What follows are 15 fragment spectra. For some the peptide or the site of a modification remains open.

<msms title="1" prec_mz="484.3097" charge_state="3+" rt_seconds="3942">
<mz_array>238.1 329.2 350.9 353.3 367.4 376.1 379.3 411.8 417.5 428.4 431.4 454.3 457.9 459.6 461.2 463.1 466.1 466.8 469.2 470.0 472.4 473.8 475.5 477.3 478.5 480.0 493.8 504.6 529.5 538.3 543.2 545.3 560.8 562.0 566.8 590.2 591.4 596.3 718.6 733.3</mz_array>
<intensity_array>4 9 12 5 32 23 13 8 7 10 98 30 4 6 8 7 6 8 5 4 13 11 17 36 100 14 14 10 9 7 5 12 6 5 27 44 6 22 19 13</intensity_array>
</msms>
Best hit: (tmt)-VPGLHQLTK(tmt)
Conf.: near certain
Other possibilities: n/a
Matched intensity: 63%
Taxon: Mus musculus
Peak labels:
329.2 → b1
350.9 → y4-H2O^2+
367.4 → b5^2+
376.1 → y1
428.4 → y5^2+
431.4 → b6^2+
477.3 → y2
478.5 → p-H2O^3+
529.5 → b8-H2O^2+
538.3 → b8^2+
590.2 → y3
596.3 → b4
718.6 → y4
733.3 → b5

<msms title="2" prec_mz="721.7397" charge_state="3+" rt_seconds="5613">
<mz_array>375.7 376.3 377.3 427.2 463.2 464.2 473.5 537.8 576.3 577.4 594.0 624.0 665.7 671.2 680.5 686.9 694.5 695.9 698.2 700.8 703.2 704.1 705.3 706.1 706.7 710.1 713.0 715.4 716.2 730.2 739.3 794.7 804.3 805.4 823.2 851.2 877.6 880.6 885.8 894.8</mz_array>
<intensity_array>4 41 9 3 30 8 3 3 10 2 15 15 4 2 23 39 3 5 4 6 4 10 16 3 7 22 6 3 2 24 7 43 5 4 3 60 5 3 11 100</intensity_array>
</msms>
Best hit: (tmt)-QAFQELQGDLVELSK(tmt)
Conf.: near certain
Other possibilities: n/a
Matched intensity: 71%
Taxon: Mus musculus
Peak labels:
376.3 → y1
377.3 → y1 M+1
463.2 → y2
464.2 → y2 M+1
537.8 → b7^2+
576.3 → y3 or b3
624.0 → b9^2+
665.7 → y10^2+
680.5 → b10^2+
704.1 → b4
705.3 → y4
706.1 → y4 M+1
730.2 → b11^2+ or y11^2+
794.7 → y12^2+ or b12^2+
804.3 → y5
851.2 → b13^2+
894.8 → b14^2+

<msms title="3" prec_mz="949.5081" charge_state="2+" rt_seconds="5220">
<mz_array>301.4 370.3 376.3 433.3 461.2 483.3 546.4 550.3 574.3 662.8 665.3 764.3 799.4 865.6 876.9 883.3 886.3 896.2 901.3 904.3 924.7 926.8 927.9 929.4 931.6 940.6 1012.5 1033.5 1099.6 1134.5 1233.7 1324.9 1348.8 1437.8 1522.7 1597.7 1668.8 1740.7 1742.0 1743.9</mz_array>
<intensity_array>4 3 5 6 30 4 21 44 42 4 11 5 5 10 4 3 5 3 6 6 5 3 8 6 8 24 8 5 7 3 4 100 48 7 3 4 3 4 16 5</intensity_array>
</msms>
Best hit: (tmt)-AC(cam)IPQSFTVDSSK(tmt)
Conf.: near certain
Other possibilities: n/a
Matched intensity: 80%
Taxon: Mus musculus
Peak labels:
301.4 → b1
376.3 → y1
461.2 → b2
546.4 → a3
550.3 → y3
574.3 → b3
662.8 → y10^2+
665.3 → y4
764.3 → y5
865.6 → y6
886.3 → b6
940.6 → p-H2O^2+
1012.5 → y7
1033.5 → b7
1099.6 → y8
1134.5 → b8
1233.7 → b9
1324.9 → y10
1348.8 → b10
1437.8 → y11
1522.7 → b12
1597.7 → y12

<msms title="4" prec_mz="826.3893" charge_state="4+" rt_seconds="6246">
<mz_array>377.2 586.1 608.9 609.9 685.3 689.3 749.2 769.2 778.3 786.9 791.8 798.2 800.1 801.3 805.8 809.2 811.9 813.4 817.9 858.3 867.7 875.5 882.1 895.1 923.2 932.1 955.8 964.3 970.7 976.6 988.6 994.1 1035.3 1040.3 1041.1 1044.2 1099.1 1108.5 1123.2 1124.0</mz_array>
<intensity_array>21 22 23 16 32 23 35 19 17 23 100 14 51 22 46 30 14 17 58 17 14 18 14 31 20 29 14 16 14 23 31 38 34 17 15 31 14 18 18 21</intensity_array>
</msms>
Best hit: (tmt)-QVEVDC(cam)QQC(cam)MLEILDTAGTEQFTAMR
Conf.: very likely
Other possibilities: n/a
Matched intensity: 25%
Taxon: Mus musculus
Peak labels:
377.2 → y3 or y6^2+
586.1 → b3
685.3 → b4
800.1 → b5
801.3 → b5 M+1
882.1 → y7
964.3 → y17^2+
988.6 → b14^2+
1040.3 → y9
1044.2 → y18^2+

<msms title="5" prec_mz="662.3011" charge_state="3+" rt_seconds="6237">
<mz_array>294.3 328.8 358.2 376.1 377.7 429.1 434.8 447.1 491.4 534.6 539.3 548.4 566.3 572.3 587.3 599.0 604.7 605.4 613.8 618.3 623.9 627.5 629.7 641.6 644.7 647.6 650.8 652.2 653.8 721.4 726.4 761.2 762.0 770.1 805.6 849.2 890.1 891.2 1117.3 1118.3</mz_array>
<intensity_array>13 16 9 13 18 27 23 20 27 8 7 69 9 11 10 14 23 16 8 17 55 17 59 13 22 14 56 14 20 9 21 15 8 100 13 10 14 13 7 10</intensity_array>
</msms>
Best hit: (ac)-MDSASQDINLNS(ph)PNK(tmt)
Conf.: near certain
Other possibilities: n/a
Matched intensity: 65%
Taxon: Mus musculus
Peak labels:
294.3 → y3^2+
328.8 → y4-H3PO4^2+
358.2 → b3-H2O or y1-H2O
376.1 → b3 or y1
377.7 → y4^2+
429.1 → b4-H2O
434.8 → y5^2+
447.1 → b4
491.4 → y6^2+
539.3 → y7-H2O^2+
548.4 → y7^2+
587.3 → y3
604.7 → y8^2+
613.8 → y9-H3PO4^2+
629.7 → p-H3PO4^3+
650.8 → b12-H3PO4^2+
726.4 → y10^2+
770.1 → y11^2+
805.6 → y12^2+ or b14^2+
849.2 → y13^2+
1117.3 → b10

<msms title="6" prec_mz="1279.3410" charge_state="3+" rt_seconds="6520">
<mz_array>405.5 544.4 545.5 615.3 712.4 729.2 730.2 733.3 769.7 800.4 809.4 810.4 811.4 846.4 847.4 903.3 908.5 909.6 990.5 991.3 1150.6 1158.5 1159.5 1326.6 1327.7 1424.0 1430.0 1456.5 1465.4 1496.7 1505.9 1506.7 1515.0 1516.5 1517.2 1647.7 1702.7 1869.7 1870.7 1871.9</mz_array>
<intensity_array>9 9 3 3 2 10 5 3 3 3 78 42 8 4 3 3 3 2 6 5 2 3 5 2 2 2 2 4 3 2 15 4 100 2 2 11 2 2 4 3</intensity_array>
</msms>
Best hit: (tmt)-DVFAALGSPAPATGASGQASELAPSTADSAVPPAPAK(tmt)
Conf.: very likely
Other possibilities: n/a
Matched intensity: 47%
Taxon: Mus musculus
Peak labels:
405.5 → y6^2+
544.4 → y3
545.5 → y3 M+1
615.3 → y4
712.4 → y5
733.3 → b5
809.4 → y6
810.4 → y6 M+1
846.4 → b6
847.4 → b6 M+1
903.3 → b7
908.5 → y7
909.6 → y7 M+1
990.5 → b8
1158.5 → b10
1326.6 → b12
1327.7 → b12 M+1

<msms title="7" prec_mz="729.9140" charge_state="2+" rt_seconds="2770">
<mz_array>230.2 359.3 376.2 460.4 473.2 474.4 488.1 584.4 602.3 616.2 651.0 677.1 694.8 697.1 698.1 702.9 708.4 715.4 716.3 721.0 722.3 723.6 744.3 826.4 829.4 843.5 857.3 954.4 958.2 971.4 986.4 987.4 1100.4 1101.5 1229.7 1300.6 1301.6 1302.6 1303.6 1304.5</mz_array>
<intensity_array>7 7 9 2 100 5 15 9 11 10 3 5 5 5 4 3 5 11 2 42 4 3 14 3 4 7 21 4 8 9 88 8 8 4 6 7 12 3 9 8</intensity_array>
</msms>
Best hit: (tmt)-EEQQLEPK(tmt)
Conf.: near certain
Other possibilities: n/a
Matched intensity: 78%
Taxon: Mus musculus
Peak labels:
376.2 → y1
473.2 → y2
474.4 → y2 M+1
488.1 → b2
584.4 → y3-H2O
602.3 → y3
616.2 → b3
715.4 → y4
721.0 → p-H2O^2+
744.3 → b4
826.4 → y5-NH3
829.4 → a5
843.5 → y5
857.3 → b5
954.4 → y6-NH3
971.4 → y6
986.4 → b6
987.4 → b6 M+1
1100.4 → y7
1101.5 → y7 M+1

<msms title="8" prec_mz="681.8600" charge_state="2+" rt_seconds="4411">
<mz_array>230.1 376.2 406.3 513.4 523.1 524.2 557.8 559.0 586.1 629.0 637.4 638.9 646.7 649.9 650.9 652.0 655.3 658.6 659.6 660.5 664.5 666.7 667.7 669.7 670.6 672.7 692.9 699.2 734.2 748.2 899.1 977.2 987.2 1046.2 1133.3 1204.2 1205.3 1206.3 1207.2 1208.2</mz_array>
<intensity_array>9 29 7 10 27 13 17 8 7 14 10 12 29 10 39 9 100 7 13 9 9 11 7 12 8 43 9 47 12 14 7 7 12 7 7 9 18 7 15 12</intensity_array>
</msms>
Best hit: (tmt)-SFSC(cam)FEK(tmt)
Conf.: very likely
Other possibilities: n/a
Matched intensity: 11%
Taxon: Mus musculus
Peak labels:
376.2 → y1
672.7 → p-H2O^2+

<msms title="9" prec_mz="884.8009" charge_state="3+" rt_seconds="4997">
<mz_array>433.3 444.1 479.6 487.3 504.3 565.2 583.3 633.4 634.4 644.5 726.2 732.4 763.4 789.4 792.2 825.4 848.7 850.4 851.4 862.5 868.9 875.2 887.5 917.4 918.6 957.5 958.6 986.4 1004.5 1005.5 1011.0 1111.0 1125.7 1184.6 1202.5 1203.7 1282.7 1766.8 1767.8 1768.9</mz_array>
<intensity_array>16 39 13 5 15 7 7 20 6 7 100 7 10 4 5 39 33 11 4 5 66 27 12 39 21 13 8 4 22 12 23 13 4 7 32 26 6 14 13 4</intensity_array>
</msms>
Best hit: (tmt)-SQGGGDSVSPTPPEGLAPGVEAGK(tmt)
Conf.: very likely
Other possibilities: n/a
Matched intensity: 92%
Taxon: Mus musculus
Peak labels:
433.3 → y2
444.1 → y7^2+
479.6 → y8^2+
487.3 → y3-NH3
504.3 → y3
633.4 → y4
634.4 → y4 M+1
726.2 → y13^2+
732.4 → y5
763.4 → b14^2+
789.4 → y6
792.2 → b15^2+
825.4 → y15^2+
848.7 → b16^2+
868.9 → y16^2+
875.2 → b17-H2O^2+
917.4 → b8
918.6 → b8 M+1
957.5 → y8
958.6 → y8 M+1
986.4 → b9-H2O
1004.5 → b9
1005.5 → b9 M+1
1011.0 → b20^2+
1111.0 → b22^2+
1184.6 → b11-H2O
1202.5 → b11
1203.7 → b11 M+1
1282.7 → b12-NH3
1766.8 → b17
1767.8 → b17 M+1

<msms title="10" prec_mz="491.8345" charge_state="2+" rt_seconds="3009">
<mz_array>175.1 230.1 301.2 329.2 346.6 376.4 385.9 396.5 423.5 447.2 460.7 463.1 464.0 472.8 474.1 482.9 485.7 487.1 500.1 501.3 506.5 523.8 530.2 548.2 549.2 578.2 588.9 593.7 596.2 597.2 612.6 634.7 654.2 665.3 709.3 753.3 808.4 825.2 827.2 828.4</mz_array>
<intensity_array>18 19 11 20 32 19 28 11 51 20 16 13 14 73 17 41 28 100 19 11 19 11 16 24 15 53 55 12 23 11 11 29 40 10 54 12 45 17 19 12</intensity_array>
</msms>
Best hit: (tmt)-VGPLLVR
Conf.: very likely
Other possibilities: n/a
Matched intensity: 34%
Taxon: Mus musculus
Peak labels:
175.1 → y1
301.2 → a1
329.2 → b1
385.9 → b2
482.9 → p-H2O^2+
500.1 → y4
578.2 → b4-H2O
596.2 → b4
654.2 → y6
709.3 → b5
808.4 → b6

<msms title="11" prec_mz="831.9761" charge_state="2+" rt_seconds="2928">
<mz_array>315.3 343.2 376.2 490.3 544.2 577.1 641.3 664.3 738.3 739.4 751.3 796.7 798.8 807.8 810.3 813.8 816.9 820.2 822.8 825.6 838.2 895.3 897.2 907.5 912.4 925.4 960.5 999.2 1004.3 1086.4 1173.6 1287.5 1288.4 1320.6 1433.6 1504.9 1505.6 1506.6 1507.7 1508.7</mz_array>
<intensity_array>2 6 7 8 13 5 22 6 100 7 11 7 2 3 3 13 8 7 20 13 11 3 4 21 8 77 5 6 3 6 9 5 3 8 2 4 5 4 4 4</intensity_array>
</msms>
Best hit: (tmt)-LFSSSSSPPPAK(tmt)
Conf.: near certain
Other possibilities: n/a
Matched intensity: 85%
Taxon: Mus musculus
Peak labels:
315.3 → a1
343.2 → b1
376.2 → y1
490.3 → b2
544.2 → y3
577.1 → b3
641.3 → y4
664.3 → b4
738.3 → y5
739.4 → y5 M+1
751.3 → b5
810.3 → a6
820.2 → b6-H2O
822.8 → p-H2O^2+
825.6 → y6
838.2 → b6
895.3 → y7-NH3
907.5 → b7-H2O
912.4 → y7
925.4 → b7
1004.3 → b8-H2O
1086.4 → y9
1173.6 → y10
1287.5 → b11
1288.4 → b11 M+1
1320.6 → y11

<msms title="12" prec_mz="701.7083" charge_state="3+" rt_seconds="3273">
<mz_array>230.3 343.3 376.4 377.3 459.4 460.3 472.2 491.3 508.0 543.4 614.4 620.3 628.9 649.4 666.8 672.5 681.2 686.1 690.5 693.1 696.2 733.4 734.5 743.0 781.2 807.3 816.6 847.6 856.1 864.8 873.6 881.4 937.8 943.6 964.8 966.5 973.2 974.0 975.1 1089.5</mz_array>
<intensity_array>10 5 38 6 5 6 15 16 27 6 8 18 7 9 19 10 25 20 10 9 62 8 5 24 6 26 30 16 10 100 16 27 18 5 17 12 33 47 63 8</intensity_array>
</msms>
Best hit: (tmt)-LEAAERDNQNLEDK(tmt)
Conf.: near certain
Other possibilities: n/a
Matched intensity: 51%
Taxon: Mus musculus
Peak labels:
343.3 → b1
376.4 → y1
377.3 → y1 M+1
472.2 → b2
491.3 → y2
508.0 → b7^2+
543.4 → b3
614.4 → b4
620.3 → y3
628.9 → b9^2+
681.2 → y9^2+
686.1 → b10^2+
733.4 → y4
781.2 → y11^2+
807.3 → b12^2+ or y12-H2O^2+
816.6 → y12^2+
847.6 → y5
864.8 → b13^2+
881.4 → y13^2+ or b6-H2O
1089.5 → y7

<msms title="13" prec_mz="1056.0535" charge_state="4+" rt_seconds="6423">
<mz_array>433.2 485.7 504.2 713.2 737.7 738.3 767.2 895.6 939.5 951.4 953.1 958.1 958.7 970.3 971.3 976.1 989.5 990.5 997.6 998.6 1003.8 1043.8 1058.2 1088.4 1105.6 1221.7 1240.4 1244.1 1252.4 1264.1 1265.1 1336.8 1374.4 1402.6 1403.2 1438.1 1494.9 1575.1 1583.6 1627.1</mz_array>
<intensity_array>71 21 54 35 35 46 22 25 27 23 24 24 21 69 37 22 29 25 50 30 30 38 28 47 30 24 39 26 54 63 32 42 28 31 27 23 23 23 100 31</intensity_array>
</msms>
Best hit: (tmt)-ASLLVSNQNGNM(ox)YTSSVYGSLASVLAQYSPQQLAGK(tmt)
Conf.: toss-up
Other possibilities: n/a
Peak labels:
433.2 → y2
485.7 → y7^2+
504.2 → y3
713.2 → b5
767.2 → y12^2+
895.6 → y15^2+
970.3 → y7
971.3 → y7 M+1
1088.4 → b18^2+
1105.6 → y19^2+
1252.4 → b22^2+
1374.4 → y24^2+

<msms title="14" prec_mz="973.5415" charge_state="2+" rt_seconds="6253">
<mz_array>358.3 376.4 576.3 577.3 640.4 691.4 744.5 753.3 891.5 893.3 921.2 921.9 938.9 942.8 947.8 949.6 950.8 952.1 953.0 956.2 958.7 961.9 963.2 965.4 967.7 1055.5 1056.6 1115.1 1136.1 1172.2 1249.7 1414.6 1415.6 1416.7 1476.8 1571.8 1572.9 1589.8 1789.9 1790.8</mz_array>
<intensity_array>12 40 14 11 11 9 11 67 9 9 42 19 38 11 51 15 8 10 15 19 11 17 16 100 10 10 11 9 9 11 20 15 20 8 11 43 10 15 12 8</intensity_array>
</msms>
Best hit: (tmt)-QLNLNNEWTLDK(tmt)
Conf.: very likely
Other possibilities: n/a
Matched intensity: 28%
Taxon: Mus musculus
Peak labels:
358.3 → b1
376.4 → y1
891.5 → y5
965.4 → p-NH3^2+
1055.5 → b7
1571.8 → y11-NH3
1572.9 → y11-NH3 M+1

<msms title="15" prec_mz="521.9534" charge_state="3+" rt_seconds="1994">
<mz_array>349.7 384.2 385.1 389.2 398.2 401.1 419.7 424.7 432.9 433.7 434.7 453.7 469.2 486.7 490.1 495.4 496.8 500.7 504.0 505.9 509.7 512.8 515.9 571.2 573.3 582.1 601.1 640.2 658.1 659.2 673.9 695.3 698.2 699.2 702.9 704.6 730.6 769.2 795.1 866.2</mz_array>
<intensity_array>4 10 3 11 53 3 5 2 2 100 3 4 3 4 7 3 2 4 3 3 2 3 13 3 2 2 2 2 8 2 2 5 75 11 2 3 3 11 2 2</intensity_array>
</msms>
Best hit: (tmt)-QAAASHAPSLPER
Conf.: near certain
Other possibilities: n/a
Matched intensity: 78%
Taxon: Mus musculus
Peak labels:
389.2 → b6-H2O^2+
398.2 → b6^2+
433.7 → b7^2+
453.7 → y8^2+
515.9 → p-H2O^3+
571.2 → b4
658.1 → b5
659.2 → b5 M+1
695.3 → b12^2+
698.2 → y6
699.2 → y6 M+1
769.2 → y7
866.2 → b7

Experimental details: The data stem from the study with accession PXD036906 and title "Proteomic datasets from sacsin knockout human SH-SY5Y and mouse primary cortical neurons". The sample material stems from Mus musculus. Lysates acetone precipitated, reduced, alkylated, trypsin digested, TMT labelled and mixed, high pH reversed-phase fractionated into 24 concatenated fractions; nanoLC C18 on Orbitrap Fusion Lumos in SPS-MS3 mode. Digestion: trypsin. Peptide fragmentation: CID. Fragments were measured at unit resolution, so match them within 0.5 m/z.